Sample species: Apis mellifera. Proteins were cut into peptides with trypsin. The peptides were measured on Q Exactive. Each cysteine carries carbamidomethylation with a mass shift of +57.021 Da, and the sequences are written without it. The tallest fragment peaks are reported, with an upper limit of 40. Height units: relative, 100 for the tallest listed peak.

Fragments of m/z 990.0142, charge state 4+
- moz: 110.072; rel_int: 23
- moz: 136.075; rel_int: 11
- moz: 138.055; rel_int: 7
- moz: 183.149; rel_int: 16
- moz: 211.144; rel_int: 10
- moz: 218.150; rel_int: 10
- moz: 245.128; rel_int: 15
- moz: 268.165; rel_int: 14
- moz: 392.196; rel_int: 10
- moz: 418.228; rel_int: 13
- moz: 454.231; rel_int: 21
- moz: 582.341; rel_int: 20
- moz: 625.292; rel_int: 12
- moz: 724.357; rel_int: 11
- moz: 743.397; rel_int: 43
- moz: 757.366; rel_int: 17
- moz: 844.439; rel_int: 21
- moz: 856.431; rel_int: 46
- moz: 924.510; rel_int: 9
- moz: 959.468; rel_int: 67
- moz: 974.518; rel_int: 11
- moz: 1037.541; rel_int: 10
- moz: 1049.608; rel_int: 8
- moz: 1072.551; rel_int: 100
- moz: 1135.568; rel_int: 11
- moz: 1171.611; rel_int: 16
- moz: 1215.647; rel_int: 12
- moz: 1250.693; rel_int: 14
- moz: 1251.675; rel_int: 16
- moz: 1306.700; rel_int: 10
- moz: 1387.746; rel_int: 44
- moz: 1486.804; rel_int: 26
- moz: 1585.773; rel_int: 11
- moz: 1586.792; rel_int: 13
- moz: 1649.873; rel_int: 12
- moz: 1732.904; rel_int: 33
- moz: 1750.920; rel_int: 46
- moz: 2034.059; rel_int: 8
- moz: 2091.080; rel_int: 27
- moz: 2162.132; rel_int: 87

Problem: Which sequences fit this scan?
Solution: NTLGYAHVPALIHVYTPVSGAPLGADGNVIDTPEVAEAK (almost certain, 99%)

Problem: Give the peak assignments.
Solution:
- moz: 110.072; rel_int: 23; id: immonium H
- moz: 136.075; rel_int: 11; id: immonium Y
- moz: 138.055; rel_int: 7; id: n/a
- moz: 183.149; rel_int: 16; id: int(PL-CO)
- moz: 211.144; rel_int: 10; id: int(PL)
- moz: 218.150; rel_int: 10; id: y2
- moz: 245.128; rel_int: 15; id: n/a
- moz: 268.165; rel_int: 14; id: int(VPA)
- moz: 392.196; rel_int: 10; id: n/a
- moz: 418.228; rel_int: 13; id: y4
- moz: 454.231; rel_int: 21; id: int(PLGAD)
- moz: 582.341; rel_int: 20; id: n/a
- moz: 625.292; rel_int: 12; id: n/a
- moz: 724.357; rel_int: 11; id: n/a
- moz: 743.397; rel_int: 43; id: y7
- moz: 757.366; rel_int: 17; id: b7
- moz: 844.439; rel_int: 21; id: y8
- moz: 856.431; rel_int: 46; id: b8
- moz: 924.510; rel_int: 9; id: n/a
- moz: 959.468; rel_int: 67; id: y9
- moz: 974.518; rel_int: 11; id: n/a
- moz: 1037.541; rel_int: 10; id: b20-NH3 2+
- moz: 1049.608; rel_int: 8; id: n/a
- moz: 1072.551; rel_int: 100; id: y10
- moz: 1135.568; rel_int: 11; id: n/a
- moz: 1171.611; rel_int: 16; id: y11
- moz: 1215.647; rel_int: 12; id: n/a
- moz: 1250.693; rel_int: 14; id: b12
- moz: 1251.675; rel_int: 16; id: n/a
- moz: 1306.700; rel_int: 10; id: n/a
- moz: 1387.746; rel_int: 44; id: b13
- moz: 1486.804; rel_int: 26; id: b14
- moz: 1585.773; rel_int: 11; id: y16
- moz: 1586.792; rel_int: 13; id: n/a
- moz: 1649.873; rel_int: 12; id: b15
- moz: 1732.904; rel_int: 33; id: b16-H2O
- moz: 1750.920; rel_int: 46; id: b16
- moz: 2034.059; rel_int: 8; id: b19
- moz: 2091.080; rel_int: 27; id: b20
- moz: 2162.132; rel_int: 87; id: b21